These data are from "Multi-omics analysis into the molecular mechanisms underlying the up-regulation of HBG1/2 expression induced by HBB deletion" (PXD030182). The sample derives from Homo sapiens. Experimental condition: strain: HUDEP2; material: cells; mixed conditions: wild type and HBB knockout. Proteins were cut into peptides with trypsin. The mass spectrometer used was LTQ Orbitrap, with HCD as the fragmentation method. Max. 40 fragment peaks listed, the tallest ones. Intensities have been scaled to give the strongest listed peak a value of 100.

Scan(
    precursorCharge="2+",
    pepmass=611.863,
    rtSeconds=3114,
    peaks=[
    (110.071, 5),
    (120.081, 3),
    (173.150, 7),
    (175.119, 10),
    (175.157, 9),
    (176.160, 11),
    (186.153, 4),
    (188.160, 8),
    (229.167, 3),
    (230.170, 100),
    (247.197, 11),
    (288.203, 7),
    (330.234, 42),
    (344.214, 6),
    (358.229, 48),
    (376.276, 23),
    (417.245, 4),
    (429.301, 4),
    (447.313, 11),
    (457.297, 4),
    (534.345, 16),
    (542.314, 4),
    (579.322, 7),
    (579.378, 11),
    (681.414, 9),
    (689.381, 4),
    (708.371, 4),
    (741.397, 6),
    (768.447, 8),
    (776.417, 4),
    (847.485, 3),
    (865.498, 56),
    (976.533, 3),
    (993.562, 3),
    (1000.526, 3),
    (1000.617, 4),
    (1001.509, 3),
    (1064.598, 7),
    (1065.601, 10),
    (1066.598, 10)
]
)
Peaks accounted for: y1 +K(+229.16) 376.28 | y2 +A 447.31 | y3 +S 534.35 | y4 +F 681.41 | y5 +S 768.45 | y6 +P 865.50 | b1 +(+229.16)-Q 358.23 | b3 +PS 542.31 | b4 +F 689.38 | b5 +S 776.42 | y2-H2O 429.30 | y6-H2O 847.49 | a1 330.23 | immonium F 120.08 | whole tag 230.17
Best match: (+229.16)-QPSFSAK(+229.16) (0.99)
Formula: C50[13C]8H93N11[15N]2O15 | Intensity explained: 67% | Backbone bonds with an ion: 6 of 6 | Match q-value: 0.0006 | Order not shown by the fragments: none